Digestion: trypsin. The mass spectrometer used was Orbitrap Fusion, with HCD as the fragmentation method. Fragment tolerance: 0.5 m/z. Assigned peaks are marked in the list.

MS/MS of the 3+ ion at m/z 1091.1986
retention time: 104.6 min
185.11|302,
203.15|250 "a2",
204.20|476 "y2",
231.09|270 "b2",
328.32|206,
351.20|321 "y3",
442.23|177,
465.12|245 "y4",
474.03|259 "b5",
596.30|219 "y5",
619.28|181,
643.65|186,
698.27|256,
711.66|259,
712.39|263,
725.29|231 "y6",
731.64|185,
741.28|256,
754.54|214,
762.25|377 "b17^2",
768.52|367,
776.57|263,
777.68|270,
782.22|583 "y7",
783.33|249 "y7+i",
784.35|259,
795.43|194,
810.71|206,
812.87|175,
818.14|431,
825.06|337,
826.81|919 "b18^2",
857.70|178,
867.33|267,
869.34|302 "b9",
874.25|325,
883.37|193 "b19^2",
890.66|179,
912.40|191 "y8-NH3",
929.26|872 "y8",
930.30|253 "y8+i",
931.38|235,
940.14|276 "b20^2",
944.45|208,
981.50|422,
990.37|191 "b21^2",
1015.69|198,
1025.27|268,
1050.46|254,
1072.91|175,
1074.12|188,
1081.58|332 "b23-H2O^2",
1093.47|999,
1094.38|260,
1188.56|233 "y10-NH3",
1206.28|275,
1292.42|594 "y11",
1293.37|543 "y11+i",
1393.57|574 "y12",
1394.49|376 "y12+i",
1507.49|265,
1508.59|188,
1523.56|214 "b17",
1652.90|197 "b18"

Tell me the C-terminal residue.
Lysine, K.

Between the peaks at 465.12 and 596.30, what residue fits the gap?
Observed difference: 131.18. Matching residue: methionine (M). Residue mass: 131.04.

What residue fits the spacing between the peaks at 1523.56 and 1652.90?
That is a gap of 129.34, so it matches glutamate (E) (residue mass 129.04).

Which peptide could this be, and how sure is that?
MVTAANSGHPGGSLSGVEILTSLYFGEMNFGK [99%]

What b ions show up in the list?
b2, b5, b9, b17, b18, b19, b20 and b21.